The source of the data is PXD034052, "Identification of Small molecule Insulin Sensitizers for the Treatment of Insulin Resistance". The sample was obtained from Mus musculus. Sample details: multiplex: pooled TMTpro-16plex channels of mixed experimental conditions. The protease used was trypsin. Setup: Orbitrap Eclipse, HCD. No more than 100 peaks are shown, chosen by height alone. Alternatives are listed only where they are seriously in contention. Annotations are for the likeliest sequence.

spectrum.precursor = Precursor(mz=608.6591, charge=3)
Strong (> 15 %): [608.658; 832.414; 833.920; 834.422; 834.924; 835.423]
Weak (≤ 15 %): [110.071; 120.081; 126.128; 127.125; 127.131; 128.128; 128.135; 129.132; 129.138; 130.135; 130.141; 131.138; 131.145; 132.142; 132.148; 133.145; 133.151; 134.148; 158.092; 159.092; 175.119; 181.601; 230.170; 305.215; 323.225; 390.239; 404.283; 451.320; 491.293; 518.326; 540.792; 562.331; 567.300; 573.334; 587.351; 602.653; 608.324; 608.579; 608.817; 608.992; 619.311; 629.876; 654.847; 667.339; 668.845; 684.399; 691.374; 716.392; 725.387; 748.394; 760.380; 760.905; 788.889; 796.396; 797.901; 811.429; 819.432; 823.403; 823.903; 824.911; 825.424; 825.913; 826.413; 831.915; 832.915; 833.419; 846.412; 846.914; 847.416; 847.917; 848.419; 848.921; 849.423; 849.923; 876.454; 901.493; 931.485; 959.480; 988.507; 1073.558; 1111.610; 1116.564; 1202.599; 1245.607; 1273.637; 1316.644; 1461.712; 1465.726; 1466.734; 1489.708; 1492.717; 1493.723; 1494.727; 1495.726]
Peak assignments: -
Plausible peptides: none found